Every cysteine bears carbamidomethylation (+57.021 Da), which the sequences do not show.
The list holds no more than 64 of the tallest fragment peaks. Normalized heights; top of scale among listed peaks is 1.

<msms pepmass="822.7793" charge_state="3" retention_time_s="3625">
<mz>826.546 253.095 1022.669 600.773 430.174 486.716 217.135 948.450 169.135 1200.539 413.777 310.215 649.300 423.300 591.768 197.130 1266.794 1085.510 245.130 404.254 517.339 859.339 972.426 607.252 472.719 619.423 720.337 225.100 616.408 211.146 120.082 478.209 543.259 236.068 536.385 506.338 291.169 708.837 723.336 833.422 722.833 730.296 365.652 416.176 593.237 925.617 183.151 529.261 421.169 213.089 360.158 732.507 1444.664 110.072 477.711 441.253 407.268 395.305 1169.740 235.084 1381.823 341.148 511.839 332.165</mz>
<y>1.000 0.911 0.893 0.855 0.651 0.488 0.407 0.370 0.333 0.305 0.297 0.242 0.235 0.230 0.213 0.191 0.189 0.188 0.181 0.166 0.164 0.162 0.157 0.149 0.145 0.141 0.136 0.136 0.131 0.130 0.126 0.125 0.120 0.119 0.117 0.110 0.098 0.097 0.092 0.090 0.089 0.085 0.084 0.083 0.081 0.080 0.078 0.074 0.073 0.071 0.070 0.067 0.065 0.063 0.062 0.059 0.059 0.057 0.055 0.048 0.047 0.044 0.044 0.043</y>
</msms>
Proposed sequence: KDHPDHELIDPFPVPLVIIGSK [90%]
Modifications: none | Monoisotopic mass: 2465.3318 Da | Explained intensity: 35% | Bond coverage: 10 of 21 | Residues whose order the peaks leave open: K1-I9, P15-L16, G20-K22
Fragment matches:
* 826.546 = y_8
* 1022.669 = y_10
* 413.777 = y_8²⁺
* 310.215 = int VPL
* 423.300 = int PLVI
* 1266.794 = y_12
* 404.254 = y_4
* 517.339 = y_5
* 619.423 = int PVPLVI
* 616.408 = y_6
* 120.082 = Imm-F
* 536.385 = int PLVII
* 506.338 = int PVPLV
* 291.169 = y_3
* 925.617 = y_9
* 360.158 = int DPF
* 110.072 = Imm-H
* 441.253 = int PFPV
* 407.268 = int PVPL
* 1169.740 = y_11
* 1381.823 = y_13
* 511.839 = y_10²⁺

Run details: Sample species: Homo sapiens. Precursors were fragmented using HCD.